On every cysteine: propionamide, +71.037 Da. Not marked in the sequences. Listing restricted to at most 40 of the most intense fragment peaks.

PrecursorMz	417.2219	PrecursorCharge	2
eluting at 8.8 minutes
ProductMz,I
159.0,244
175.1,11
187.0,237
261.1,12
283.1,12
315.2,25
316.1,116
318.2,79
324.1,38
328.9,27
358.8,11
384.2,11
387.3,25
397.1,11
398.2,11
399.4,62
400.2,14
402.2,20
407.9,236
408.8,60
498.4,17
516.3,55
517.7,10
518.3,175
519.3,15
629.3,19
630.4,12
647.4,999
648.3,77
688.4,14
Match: SVEVTGNK [almost certain]
Calculated monoisotopic mass: 832.4290 Da
Precursor neutral mass: 832.429 Da
Residues whose order the peaks leave open: S1-V2, V4-T5, G6-K8
Peaks accounted for: y6 (647.4) | a2 (159.0) | b2 (187.0) | parent-18^2 (407.9) | y5 (518.3) | b3 (316.1) | y3 (318.2) | y6 isotope (648.3) | b5 (516.3) | y6^2 (324.1) | a4 (387.3) | y6-18^2 (315.2) | y4-17 (402.2) | y5 isotope (519.3)

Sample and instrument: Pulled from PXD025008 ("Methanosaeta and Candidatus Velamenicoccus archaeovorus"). Recorded for this sample: run type: fraction series; organism: Methanosaeta and Candidatus Velamenicoccus archaeovorus (enrichment culture); material: cells; medium: methanogenic medium with limonene as carbon source; extract: 10 000 S pellet (10kS cells); fraction: gel slice 04. Cleavage enzyme: trypsin. The instrument was LTQ Orbitrap Velos, and the fragmentation method was CID. Fragment masses are of low resolution, good to about 0.5 m/z.